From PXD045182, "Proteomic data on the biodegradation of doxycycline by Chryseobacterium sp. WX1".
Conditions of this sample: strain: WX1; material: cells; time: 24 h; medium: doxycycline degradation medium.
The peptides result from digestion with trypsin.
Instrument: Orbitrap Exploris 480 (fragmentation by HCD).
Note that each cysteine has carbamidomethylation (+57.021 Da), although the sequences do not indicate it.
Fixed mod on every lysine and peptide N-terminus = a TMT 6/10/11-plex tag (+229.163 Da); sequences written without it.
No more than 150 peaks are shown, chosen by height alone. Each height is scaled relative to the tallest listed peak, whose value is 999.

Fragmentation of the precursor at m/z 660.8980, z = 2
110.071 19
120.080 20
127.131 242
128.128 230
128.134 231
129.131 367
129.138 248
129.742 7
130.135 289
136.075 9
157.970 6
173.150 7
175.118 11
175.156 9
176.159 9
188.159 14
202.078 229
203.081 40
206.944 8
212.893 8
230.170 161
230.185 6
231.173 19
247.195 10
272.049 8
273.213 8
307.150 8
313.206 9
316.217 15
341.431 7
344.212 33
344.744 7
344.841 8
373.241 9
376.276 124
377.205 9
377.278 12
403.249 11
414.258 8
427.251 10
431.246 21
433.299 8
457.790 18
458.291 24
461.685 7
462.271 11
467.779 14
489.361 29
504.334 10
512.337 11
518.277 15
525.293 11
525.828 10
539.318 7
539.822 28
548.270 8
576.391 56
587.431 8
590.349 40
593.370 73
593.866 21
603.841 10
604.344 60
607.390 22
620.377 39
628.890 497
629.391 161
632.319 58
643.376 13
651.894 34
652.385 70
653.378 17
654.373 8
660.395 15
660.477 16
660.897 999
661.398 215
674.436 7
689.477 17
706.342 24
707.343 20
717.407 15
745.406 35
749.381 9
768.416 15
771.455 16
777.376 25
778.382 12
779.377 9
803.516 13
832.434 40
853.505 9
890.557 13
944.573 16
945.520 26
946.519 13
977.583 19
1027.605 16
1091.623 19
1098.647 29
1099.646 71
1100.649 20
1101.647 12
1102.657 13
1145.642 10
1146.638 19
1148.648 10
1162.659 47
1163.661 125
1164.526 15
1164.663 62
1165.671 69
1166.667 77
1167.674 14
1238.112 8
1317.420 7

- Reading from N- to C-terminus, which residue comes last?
  Lysine (K).

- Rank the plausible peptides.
  #1 NSSNISIK | firm

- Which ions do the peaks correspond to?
  reporter at 127.131 | reporter at 128.128 | reporter at 128.134 | reporter at 129.131 | reporter at 129.138 | reporter at 130.135 | tag ion at 230.170 | tag ion iso1 at 231.173 | a1 at 316.217 | b1 at 344.212 | y1 at 376.276 | y1 iso1 at 377.278 | a2 at 403.249 | b2 at 431.246 | y2 at 489.361 | b3 at 518.277 | y3 at 576.391 | b4 at 632.319 | prec-H2O++ at 651.894 | prec-NH3++ at 652.385 | prec++ at 660.897 | prec++ iso1 at 661.398 | y4 at 689.477 | a5 at 717.407 | b5 at 745.406 | y5 at 803.516 | b6 at 832.434 | y6 at 890.557 | b7 at 945.520 | b7 iso1 at 946.519 | y7 at 977.583

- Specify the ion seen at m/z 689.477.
  The signal at m/z 689.477 corresponds to y4, namely the last 4 residues (ISIK), charge 1+.

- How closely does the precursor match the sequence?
  m/z calculated: 660.8980. Resulting error: 0.0 ppm.

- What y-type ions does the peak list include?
  y1, y2, y3, y4, y5, y6 and y7.

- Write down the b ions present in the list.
  b1, b2, b3, b4, b5, b6 and b7.